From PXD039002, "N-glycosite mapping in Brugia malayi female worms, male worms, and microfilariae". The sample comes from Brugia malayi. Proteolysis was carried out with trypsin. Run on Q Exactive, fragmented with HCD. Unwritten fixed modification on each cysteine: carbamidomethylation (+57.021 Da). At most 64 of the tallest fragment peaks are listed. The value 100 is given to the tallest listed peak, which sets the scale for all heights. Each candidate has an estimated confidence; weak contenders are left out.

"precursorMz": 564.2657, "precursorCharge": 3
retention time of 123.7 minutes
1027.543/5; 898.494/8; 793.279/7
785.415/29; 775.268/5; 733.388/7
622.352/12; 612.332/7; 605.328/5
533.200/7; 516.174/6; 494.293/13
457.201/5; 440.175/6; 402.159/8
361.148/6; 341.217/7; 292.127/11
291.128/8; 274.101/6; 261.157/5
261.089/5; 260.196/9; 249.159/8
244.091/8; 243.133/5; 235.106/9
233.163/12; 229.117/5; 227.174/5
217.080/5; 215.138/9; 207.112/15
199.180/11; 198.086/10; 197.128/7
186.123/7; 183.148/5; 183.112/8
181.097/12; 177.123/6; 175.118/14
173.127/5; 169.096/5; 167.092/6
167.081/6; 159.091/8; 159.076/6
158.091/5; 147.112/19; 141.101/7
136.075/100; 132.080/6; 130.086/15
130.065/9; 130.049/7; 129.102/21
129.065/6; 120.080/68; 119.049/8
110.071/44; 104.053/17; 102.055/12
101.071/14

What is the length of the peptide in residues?
14 residues long.

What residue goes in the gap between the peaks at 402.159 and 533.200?
Subtraction gives 131.041, which matches the residue mass of methionine (M) (131.040).

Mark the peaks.
147.112 → y_1
260.196 → y_2
494.293 → y_4
622.352 → y_5
785.415 → y_6
898.494 → y_7
1027.543 → y_8
159.076 → b_2
274.101 → b_3
402.159 → b_4
533.200 → b_5
793.279 → b_7
129.102 → y_1-H2O
130.086 → y_1-NH3
605.328 → y_5-NH3
516.174 → b_5-NH3
775.268 → b_7-H2O
207.112 → int(SF-CO)
215.138 → int(EI-CO)
233.163 → int(FI-CO)
235.106 → int(SF)
243.133 → int(EI)
244.091 → int(DQ)
261.089 → int(ME)
261.157 → int(FI)
292.127 → int(YQ)
101.071 → immonium Q
102.055 → immonium E
104.053 → immonium M
120.080 → immonium F
136.075 → immonium Y

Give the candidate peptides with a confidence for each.
TGDQMMEIYQSFIK
Conf.: confident

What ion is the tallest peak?
m/z 136.075: immonium Y, the immonium ion of tyrosine.

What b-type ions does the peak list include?
b2, b3, b4, b5 and b7.

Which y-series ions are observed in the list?
y1, y2, y4, y5, y6, y7 and y8.

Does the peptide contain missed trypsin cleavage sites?
None were missed.